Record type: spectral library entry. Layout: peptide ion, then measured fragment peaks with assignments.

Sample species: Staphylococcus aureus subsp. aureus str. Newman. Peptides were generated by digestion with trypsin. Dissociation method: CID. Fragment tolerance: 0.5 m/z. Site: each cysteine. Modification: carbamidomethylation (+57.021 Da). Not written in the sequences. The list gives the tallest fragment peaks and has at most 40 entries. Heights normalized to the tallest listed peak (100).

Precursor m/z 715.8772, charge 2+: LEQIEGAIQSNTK
818.5[100] (y8),
947.6[87] (y9),
747.5[84],
746.4[84],
595.0[44] (y11 2+),
577.3[42] (y5),
706.9[39] (precursor-H2O 2+),
690.4[37] (y6),
854.6[33] (b8),
585.8[32],
697.7[31],
667.5[30],
684.5[28],
449.3[28] (y4),
860.5[28],
371.2[27] (b3),
683.5[25],
613.4[25] (b5),
1060.7[25] (y10),
666.4[23],
859.6[22],
748.5[22],
698.6[18],
570.4[14],
761.4[13] (y7),
982.6[13] (b9),
484.3[12] (b4),
741.5[12] (b7),
670.5[11] (b6),
571.4[11],
553.4[10],
1004.9[10],
938.8[9],
1188.8[9] (y11),
596.4[8] (b5-NH3),
560.4[8] (y5-NH3),
1069.7[8] (b10),
668.5[8],
861.6[8],
689.2[8]
Estimated confidence: 99%